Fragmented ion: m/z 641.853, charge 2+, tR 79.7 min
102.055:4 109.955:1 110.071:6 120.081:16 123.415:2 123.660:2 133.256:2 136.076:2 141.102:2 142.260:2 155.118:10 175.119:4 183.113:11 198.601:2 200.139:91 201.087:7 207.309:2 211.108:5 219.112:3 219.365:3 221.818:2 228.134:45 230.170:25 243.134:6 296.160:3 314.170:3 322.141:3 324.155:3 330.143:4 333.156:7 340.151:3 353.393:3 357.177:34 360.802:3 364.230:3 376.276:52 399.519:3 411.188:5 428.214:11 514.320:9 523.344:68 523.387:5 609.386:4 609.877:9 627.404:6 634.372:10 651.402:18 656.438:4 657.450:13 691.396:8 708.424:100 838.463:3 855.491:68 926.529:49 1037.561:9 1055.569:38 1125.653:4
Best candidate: NIEAFGQFK[+229.1629] (prob. 99%)
Mods: a TMT 6/10/11-plex tag on K9
Molecular formula: C57[13C]4H92N13[15N]O16
Calculated mass: 1281.6920 Da
Matched intensity: 84%
Bonds covered: 7 of 8
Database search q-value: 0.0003
Protein: Complement component C9 (C9, A0ABI8A5A3)
Marked peaks: y1 = 376.276; y2 = 523.344; y3 = 651.402; y4 = 708.424; y5 = 855.491; y6 = 926.529; y7 = 1055.569; b2 = 228.134; b3 = 357.177; b4 = 428.214; y3-NH3 = 634.372; y4-NH3 = 691.396; y5-NH3 = 838.463; y7-H2O = 1037.561; b2-NH3 = 211.108; b3-NH3 = 340.151; b4-NH3 = 411.188; a2 = 200.139; internal-EA = 201.087; internal-AF = 219.112; internal-IE = 243.134; internal-IEA-H2O = 296.160; internal-IEA = 314.170; internal-FGQ = 333.156; imm(E) = 102.055; imm(F) = 120.081; cleaved tag = 230.170

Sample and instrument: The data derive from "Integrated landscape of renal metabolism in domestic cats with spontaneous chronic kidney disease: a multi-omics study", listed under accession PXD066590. Origin (species): Felis catus. Sample details: material: kidney medulla. Protease: trypsin. MS used: Orbitrap Fusion Lumos.